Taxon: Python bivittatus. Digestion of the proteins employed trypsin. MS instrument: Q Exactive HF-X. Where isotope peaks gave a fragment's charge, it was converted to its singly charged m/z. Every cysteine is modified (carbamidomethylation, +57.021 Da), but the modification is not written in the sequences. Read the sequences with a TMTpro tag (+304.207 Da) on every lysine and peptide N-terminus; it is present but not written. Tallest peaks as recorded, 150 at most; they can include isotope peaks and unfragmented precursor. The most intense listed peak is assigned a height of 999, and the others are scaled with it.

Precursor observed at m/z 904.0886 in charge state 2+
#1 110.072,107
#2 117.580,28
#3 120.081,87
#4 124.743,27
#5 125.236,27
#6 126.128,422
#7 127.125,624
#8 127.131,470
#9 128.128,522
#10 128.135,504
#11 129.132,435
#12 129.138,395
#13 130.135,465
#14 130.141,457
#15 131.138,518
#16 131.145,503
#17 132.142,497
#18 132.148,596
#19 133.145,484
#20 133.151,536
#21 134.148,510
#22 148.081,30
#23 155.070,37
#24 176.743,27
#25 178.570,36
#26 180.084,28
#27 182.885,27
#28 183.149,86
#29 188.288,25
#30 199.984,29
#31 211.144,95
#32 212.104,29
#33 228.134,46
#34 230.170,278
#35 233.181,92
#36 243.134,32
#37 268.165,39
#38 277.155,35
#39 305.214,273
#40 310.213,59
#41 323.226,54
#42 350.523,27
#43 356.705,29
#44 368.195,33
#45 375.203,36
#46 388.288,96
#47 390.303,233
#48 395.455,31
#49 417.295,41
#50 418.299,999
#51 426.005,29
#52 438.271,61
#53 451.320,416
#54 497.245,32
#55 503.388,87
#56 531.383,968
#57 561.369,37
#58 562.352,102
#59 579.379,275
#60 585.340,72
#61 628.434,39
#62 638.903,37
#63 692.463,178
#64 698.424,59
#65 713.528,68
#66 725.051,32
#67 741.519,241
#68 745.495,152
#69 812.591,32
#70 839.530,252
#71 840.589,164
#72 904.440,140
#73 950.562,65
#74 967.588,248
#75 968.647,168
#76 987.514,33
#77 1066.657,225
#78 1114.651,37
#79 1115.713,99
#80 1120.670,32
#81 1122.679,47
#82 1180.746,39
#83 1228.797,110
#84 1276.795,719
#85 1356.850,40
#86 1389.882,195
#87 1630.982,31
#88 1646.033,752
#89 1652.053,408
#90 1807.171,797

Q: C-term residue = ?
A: Residue: lysine (K).

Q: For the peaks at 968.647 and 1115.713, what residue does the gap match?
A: Between the peaks lies a gap of 147.066, matching phenylalanine (F), for which the residue mass is 147.068.

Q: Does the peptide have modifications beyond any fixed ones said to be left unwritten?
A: No, none.

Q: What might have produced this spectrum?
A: LLPIVQFLQK
Chance of being right: 0.99

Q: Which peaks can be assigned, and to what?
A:
mz,ion
451.320,y1 +K
579.379,y2 +Q
692.463,y3 +L
839.530,y4 +F
967.588,y5 +Q
1066.657,y6 +V
1276.795,y8 +PI
638.903,y8(2+)
1389.882,y9 +L
418.299,b1 +L
531.383,b2 +L
628.434,b3 +P
741.519,b4 +I
840.589,b5 +V
968.647,b6 +Q
1115.713,b7 +F
1228.797,b8 +L
1356.850,b9 +Q
561.369,y2-H2O
562.352,y2-NH3
950.562,y5-NH3
390.303,a1
503.388,a2
713.528,a4
812.591,a5
1807.171,precursor
183.149,int LP-CO
211.144,int LP
228.134,int VQ
310.213,int PIV
375.203,int VQF
438.271,int PIVQ
585.340,int PIVQF
698.424,int PIVQFL
120.081,F immonium
305.214,cleaved tag
126.128,reporter ion
127.125,reporter ion
127.131,reporter ion
128.128,reporter ion
128.135,reporter ion
129.132,reporter ion
129.138,reporter ion
130.135,reporter ion
130.141,reporter ion
131.138,reporter ion
131.145,reporter ion
132.142,reporter ion
132.148,reporter ion
133.145,reporter ion
133.151,reporter ion
134.148,reporter ion

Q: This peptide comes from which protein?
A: Periodic tryptophan protein 2 homolog (PWP2, A0A9F2Q410), residues 840 to 849.